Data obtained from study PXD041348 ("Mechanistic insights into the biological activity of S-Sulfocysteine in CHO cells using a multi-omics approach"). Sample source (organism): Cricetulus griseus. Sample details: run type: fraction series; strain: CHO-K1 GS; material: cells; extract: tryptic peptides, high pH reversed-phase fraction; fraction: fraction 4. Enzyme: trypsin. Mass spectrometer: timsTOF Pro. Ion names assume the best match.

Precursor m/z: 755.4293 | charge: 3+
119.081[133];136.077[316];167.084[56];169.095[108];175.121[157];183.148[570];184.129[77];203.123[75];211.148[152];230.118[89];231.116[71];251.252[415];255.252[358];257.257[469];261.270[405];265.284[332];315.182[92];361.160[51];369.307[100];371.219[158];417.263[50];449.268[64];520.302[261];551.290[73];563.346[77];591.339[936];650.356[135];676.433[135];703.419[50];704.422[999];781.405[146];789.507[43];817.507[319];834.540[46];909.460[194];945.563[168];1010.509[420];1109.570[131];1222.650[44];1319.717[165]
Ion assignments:
| m/z | ion |
|---|---|
| 175.121 | y1 |
| 551.290 | y4 |
| 650.356 | y5 |
| 781.405 | y6 |
| 909.460 | y7 |
| 1010.509 | y8 |
| 1109.570 | y9 |
| 1222.650 | y10 |
| 1319.717 | y11 |
| 449.268 | b2 |
| 520.302 | b3 |
| 591.339 | b4 |
| 704.422 | b5 |
| 817.507 | b6 |
| 945.563 | b7 |
| 563.346 | a4 |
| 789.507 | a6 |
| 231.116 | int. MV |
| 136.077 | immonium Y |
Potential peptides:
* (+304.21)-GSAALLQPLVTQMVNVYR | 99%
Modifications: a TMTpro tag on the N-terminus | Formula: C95[13C]7H171N25[15N]2O28S | Theoretical neutral mass: 2263.2683 Da | Precursor mass error: -1.0 ppm | Cleavages seen: 14 of 17 | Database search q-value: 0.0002 | Precursor neutral mass: 2263.266 Da | Order taken from the database: G1-S2, N15-Y17